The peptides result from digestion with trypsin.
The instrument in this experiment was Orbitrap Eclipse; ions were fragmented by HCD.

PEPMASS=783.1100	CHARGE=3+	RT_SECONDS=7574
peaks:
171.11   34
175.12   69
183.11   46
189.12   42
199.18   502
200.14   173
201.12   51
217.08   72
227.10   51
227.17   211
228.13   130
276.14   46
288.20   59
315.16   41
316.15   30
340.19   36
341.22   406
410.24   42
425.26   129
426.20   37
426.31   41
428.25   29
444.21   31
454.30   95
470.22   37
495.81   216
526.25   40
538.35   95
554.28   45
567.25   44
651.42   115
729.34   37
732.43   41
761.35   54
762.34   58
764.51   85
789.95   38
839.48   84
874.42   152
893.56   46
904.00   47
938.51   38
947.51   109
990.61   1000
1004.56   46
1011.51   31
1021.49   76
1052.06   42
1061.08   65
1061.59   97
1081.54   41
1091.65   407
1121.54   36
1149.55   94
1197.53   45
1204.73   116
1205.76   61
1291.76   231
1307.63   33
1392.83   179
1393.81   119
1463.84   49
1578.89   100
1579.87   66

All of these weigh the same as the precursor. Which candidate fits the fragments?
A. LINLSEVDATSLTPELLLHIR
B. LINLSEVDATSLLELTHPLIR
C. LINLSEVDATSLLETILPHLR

A, i.e. LINLSEVDATSLTPELLLHIR. Counting the matched b and y ions gives 23 for A, 18 for B and 18 for C.

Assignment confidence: 99%
Fragment annotation: {"y1": 175.12, "y2": 288.20, "y3": 425.26, "y4": 538.35, "y5": 651.42, "y6": 764.51, "y7": 893.56, "y8": 990.61, "y8++": 495.81, "y9": 1091.65, "y10": 1204.73, "y11": 1291.76, "y12": 1392.83, "y13++": 732.43, "y14": 1578.89, "y14++": 789.95, "y15++": 839.48, "y16++": 904.00, "y17++": 947.51, "y19++": 1061.08, "b2": 227.17, "b3": 341.22, "b4": 454.30, "y17-H2O++": 938.51, "y19-H2O++": 1052.06, "a2": 199.18, "a4": 426.31, "internal LS-H2O": 183.11, "internal IN-CO": 200.14, "internal LS": 201.12, "internal SE": 217.08, "internal PE": 227.10, "internal IN": 228.13, "internal NLS": 315.16, "internal SEV": 316.15, "internal PEL": 340.19, "internal INLS": 428.25, "internal NLSE": 444.21, "y19++ isotope": 1061.59}